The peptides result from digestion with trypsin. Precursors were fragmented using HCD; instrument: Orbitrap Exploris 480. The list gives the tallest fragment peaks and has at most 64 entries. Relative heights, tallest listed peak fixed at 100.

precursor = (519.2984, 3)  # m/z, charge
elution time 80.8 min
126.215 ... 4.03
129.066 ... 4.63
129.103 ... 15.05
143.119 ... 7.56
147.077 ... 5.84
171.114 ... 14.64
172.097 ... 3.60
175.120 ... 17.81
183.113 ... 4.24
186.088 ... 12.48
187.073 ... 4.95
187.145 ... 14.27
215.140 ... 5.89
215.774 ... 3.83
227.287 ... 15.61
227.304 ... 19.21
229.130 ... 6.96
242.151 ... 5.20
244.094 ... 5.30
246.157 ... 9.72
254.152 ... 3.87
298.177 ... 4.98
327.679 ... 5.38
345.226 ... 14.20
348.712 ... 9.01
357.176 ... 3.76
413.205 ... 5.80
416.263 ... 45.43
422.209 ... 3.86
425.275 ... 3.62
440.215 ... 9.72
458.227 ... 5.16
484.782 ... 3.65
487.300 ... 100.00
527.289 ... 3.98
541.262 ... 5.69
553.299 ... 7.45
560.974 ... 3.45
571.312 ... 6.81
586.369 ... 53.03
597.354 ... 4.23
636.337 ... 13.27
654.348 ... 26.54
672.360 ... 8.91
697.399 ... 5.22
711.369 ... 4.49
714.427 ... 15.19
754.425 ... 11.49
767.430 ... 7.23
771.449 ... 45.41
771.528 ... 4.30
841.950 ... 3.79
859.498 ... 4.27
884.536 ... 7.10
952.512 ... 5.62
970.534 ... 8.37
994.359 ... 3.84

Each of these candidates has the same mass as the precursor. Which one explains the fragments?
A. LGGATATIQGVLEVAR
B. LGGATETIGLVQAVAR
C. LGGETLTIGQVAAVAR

The peptide is LGGETLTIGQVAAVAR (C). A count of matched b and y ions gives 4 for A, 5 for B and 14 for C.

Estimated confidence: 99%
Fragment annotation:
y1 175.12
y2 246.16
y3 345.23
y4 416.26
y5 487.30
y6 586.37
y7 714.43
y8 771.45
y9 884.54
b2 171.11
b4 357.18
b5 458.23
b6 571.31
b7 672.36
y2-NH3 229.13
y7-NH3 697.40
y8-NH3 754.43
y10-NH3 2+ 484.78
b5-H2O 440.22
b6-H2O 553.30
b7-H2O 654.35
b8-H2O 767.43
b10-H2O 952.51
a2 143.12
internal GQ 186.09
internal GE 187.07
internal TL-CO 187.15
internal TL 215.14
internal VAA 242.15
internal GGE 244.09